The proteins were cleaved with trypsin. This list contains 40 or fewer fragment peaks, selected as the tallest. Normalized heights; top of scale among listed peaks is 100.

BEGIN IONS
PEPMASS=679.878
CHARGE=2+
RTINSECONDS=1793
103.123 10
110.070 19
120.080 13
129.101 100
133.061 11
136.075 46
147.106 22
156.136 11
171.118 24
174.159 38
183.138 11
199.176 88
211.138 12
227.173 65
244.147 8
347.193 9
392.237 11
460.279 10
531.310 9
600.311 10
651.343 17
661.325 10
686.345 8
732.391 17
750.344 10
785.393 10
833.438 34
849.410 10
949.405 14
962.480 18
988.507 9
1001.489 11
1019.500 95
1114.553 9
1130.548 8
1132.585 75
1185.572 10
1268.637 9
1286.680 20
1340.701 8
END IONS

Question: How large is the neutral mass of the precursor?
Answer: From (m/z − 1.00728) × 2 we get 1357.741 Da.

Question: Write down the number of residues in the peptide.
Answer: 13 residues.

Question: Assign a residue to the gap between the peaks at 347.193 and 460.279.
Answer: Observed 113.086, residue mass 113.084, matched to leucine or isoleucine (L/I).

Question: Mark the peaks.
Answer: y10 1019.50; y11 1132.59; b2 227.17; y8 833.44; y9 962.48; y7 732.39; y10-H2O 1001.49; y4 460.28; y3 347.19; y5 531.31

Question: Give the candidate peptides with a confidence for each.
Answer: ILLGETSNALAEK (near certain, 99%)